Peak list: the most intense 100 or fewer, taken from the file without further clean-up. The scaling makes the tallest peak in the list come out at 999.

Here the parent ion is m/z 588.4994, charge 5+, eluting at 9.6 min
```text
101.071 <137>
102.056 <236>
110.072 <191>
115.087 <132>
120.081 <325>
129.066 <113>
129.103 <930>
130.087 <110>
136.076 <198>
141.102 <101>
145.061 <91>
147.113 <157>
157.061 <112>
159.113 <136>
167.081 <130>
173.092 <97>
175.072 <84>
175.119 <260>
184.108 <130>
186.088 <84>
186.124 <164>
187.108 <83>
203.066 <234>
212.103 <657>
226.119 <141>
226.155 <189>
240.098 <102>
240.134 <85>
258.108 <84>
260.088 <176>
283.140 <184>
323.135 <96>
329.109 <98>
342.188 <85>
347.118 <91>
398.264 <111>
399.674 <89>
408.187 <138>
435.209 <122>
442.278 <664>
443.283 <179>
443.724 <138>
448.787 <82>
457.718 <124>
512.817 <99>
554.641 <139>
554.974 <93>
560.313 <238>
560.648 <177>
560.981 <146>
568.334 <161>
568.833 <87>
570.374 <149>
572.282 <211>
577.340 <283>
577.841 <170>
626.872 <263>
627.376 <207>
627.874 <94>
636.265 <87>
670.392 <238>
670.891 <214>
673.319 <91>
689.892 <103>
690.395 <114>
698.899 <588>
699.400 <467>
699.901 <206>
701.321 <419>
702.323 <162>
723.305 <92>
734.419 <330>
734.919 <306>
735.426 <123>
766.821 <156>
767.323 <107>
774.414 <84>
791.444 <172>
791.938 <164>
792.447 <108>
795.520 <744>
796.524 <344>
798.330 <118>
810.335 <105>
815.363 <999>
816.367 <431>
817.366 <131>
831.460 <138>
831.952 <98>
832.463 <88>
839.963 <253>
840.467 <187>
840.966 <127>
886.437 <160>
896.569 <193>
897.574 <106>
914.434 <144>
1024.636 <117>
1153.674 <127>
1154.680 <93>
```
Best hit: ANRTEENVSDGSPNAGSVEQTPKKPGLR (prob. 99%)
Modified residues: none; Formula: C120H200N40O46; Calculated monoisotopic mass: 2937.4540 Da; Matched intensity: 77%; Species: Homo sapiens; Observed mass: 2937.461 Da; Stretches of unproven order: A1-N2, T4-E5, S9-S12, P22-K23, P25-L27
Peak identities: 175.119 [y1], 442.278 [y4], 570.374 [y5], 795.520 [y7], 398.264 [y7^2], 896.569 [y8], 448.787 [y8^2], 1024.636 [y9], 512.817 [y9^2], 1153.674 [y10], 577.340 [y10^2], 626.872 [y11^2], 670.392 [y12^2], 698.899 [y13^2], 734.419 [y14^2], 791.444 [y15^2], 839.963 [y16^2], 560.313 [y16^3], 186.088 [b2], 342.188 [b3], 572.282 [b5], 701.321 [b6], 815.363 [b7], 408.187 [b7^2], 914.434 [b8], 457.718 [b8^2], 568.334 [y10-H2O^2], 689.892 [y13-H2O^2], 831.460 [y16-NH3^2], 798.330 [b7-NH3], 399.674 [b7-NH3^2], 886.437 [a8], 129.066 [int(AG)], 145.061 [int(GS)], 159.113 [int(VS-CO)], 175.072 [int(SD-CO)], 184.108 [int(PN-CO)], 187.108 [int(VS)], 203.066 [int(SD)], 212.103 [int(PN)], 226.155 [int(PK)], 240.098 [int(EQ-H2O)], 258.108 [int(EQ)], 260.088 [int(SDG)], 283.140 [int(PNA)], 347.118 [int(SDGS)], 101.071 [imm. Q], 102.056 [imm. E], 443.283 [y4+i], 560.648 [y16^3+i], 560.981 [y16^3+2i], 568.833 [y10-H2O^2+i], 577.841 [y10^2+i], 627.376 [y11^2+i], 627.874 [y11^2+2i], 670.891 [y12^2+i], 690.395 [y13-H2O^2+i], 699.400 [y13^2+i], 699.901 [y13^2+2i], 702.323 [b6+i], 734.919 [y14^2+i], 735.426 [y14^2+2i], 791.938 [y15^2+i], 792.447 [y15^2+2i], 796.524 [y7+i], 816.367 [b7+i], 817.366 [b7+2i], 840.467 [y16^2+i], 840.966 [y16^2+2i], 897.574 [y8+i], 1154.680 [y10+i]

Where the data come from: The sample was sourced from Homo sapiens. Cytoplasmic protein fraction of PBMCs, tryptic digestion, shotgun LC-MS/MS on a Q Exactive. The sample: material: peripheral blood mononuclear cells; treatment: inflammatory stimulation; extract: cytoplasmic protein fraction; method: Q Exactive, shotgun LC-MS/MS. Cleavage enzyme: trypsin. For these spectra the fragmentation method was HCD.